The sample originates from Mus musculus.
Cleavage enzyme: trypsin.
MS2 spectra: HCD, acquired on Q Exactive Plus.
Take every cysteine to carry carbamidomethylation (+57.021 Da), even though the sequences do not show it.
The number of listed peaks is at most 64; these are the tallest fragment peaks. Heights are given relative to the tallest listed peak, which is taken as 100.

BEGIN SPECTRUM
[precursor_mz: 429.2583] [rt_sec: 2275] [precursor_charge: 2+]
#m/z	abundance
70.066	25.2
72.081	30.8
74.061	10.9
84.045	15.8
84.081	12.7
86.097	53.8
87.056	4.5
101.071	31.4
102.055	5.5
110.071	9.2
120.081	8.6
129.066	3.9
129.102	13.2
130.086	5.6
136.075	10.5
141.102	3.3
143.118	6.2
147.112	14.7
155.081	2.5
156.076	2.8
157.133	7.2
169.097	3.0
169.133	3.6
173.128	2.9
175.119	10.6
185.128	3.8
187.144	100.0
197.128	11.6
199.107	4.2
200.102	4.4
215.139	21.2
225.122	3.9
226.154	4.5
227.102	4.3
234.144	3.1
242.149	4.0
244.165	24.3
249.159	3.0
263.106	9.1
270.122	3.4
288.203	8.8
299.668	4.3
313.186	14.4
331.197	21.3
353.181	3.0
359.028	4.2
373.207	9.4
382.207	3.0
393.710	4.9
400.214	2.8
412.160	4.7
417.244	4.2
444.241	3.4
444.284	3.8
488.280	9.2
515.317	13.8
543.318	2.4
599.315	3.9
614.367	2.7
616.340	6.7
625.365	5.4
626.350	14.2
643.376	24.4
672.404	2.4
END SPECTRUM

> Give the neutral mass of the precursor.
The calculation (m/z − 1.00728) × 2 returns 856.502 Da.

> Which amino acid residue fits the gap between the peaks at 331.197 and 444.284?
Observed 113.087, residue mass 113.084, matched to leucine or isoleucine (L/I).

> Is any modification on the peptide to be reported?
None.

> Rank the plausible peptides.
{"TLQAISPK": "99%"}

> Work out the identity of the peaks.
147.112 y1, 244.165 y2, 331.197 y3, 444.284 y4, 515.317 y5, 643.376 y6, 215.139 b2, 129.102 y1-H2O, 130.086 y1-NH3, 226.154 y2-H2O, 313.186 y3-H2O, 249.159 y5-H2O²⁺, 625.365 y6-H2O, 626.350 y6-NH3, 197.128 b2-H2O, 74.061 a1, 187.144 a2, 157.133 internal AI-CO, 185.128 internal AI, 200.102 internal QA, 242.149 internal LQ, 70.066 imm P, 84.045 imm Q-NH3, 84.081 imm K-NH3, 86.097 imm L/I, 101.071 imm Q

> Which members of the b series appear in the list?
b2.

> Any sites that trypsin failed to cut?
Zero.